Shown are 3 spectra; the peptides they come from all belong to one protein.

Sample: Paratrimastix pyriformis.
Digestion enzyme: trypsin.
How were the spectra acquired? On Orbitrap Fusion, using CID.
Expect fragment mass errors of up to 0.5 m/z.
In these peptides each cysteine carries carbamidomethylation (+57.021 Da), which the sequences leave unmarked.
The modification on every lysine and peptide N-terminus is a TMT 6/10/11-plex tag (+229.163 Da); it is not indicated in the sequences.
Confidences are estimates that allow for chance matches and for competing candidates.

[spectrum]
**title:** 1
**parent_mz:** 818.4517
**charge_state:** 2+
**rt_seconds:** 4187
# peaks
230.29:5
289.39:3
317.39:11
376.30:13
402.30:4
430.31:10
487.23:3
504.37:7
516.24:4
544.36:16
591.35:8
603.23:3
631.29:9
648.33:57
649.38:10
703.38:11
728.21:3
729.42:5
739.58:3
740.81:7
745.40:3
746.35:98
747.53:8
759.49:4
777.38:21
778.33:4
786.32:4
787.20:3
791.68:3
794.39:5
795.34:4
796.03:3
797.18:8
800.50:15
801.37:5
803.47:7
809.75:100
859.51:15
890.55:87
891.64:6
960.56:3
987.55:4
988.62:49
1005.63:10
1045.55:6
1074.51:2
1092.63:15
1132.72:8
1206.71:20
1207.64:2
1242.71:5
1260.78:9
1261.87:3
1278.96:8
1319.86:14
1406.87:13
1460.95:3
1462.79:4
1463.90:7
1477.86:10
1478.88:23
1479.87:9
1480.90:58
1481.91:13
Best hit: SLNSDIEGSQK
Match confidence: confident
Assignments: 289.39 = a1, 317.39 = b1, 376.30 = y1, 402.30 = a2, 430.31 = b2, 487.23 = y2-NH3, 504.37 = y2, 516.24 = a3, 544.36 = b3, 591.35 = y3, 631.29 = b4, 648.33 = y4, 649.38 = y4 13C, 729.42 = b5-NH3, 746.35 = b5, 747.53 = b5 13C, 759.49 = y5-H2O, 777.38 = y5, 778.33 = y5 13C, 809.75 = precursor-H2O 2+, 859.51 = b6, 890.55 = y6, 891.64 = y6 13C, 960.56 = a7, 987.55 = y7-H2O, 988.62 = b7, 1005.63 = y7, 1045.55 = b8, 1074.51 = y8-H2O, 1092.63 = y8, 1132.72 = b9, 1206.71 = y9, 1207.64 = y9 13C, 1242.71 = b10-H2O, 1260.78 = b10, 1261.87 = b10 13C, 1319.86 = y10

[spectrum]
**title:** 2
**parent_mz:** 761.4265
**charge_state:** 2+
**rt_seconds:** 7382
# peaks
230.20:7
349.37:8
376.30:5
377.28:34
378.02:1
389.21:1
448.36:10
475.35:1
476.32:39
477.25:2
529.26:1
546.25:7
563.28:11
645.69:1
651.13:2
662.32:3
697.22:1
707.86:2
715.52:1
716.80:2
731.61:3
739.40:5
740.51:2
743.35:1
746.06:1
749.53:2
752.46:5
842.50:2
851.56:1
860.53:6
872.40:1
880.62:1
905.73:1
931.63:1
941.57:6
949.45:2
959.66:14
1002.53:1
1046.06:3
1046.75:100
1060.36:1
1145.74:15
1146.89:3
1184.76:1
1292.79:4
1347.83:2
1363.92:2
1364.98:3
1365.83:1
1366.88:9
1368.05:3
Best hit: FVPWTVPQYR
Match confidence: confident
Assignments: 349.37 = a1, 377.28 = b1, 448.36 = a2, 476.32 = b2, 477.25 = b2 13C, 546.25 = y4-NH3, 563.28 = y4, 662.32 = y5, 731.61 = a4, 752.46 = precursor-H2O 2+, 842.50 = b5-H2O, 860.53 = b5, 941.57 = b6-H2O, 959.66 = b6, 1046.75 = y8, 1145.74 = y9, 1146.89 = y9 13C

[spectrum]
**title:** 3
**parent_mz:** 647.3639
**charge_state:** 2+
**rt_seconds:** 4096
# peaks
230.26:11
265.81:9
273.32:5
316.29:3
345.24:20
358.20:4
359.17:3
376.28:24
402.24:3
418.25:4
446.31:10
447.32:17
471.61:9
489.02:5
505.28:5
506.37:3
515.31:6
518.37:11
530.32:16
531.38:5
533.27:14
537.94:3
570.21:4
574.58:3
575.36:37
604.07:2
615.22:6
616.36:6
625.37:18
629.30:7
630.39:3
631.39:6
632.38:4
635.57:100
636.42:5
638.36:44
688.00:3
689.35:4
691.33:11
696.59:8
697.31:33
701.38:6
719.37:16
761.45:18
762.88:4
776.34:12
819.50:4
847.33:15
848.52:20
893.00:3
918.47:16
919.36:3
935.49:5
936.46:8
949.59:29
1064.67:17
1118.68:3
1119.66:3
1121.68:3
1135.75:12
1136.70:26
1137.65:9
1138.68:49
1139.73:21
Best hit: DTSWGAAK
Match confidence: confident
Assignments: 345.24 = b1, 358.20 = y1-H2O, 376.28 = y1, 418.25 = a2, 446.31 = b2, 447.32 = y2, 505.28 = a3, 515.31 = b3-H2O, 518.37 = y3, 533.27 = b3, 575.36 = y4, 638.36 = precursor-H2O 2+, 691.33 = a4, 701.38 = b4-H2O, 719.37 = b4, 761.45 = y5, 776.34 = b5, 819.50 = a6, 847.33 = b6, 848.52 = y6, 918.47 = b7, 919.36 = b7 13C, 949.59 = y7

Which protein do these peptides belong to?
Dynein heavy chain 17 (PAPYR_7802, A0ABQ8UEL3).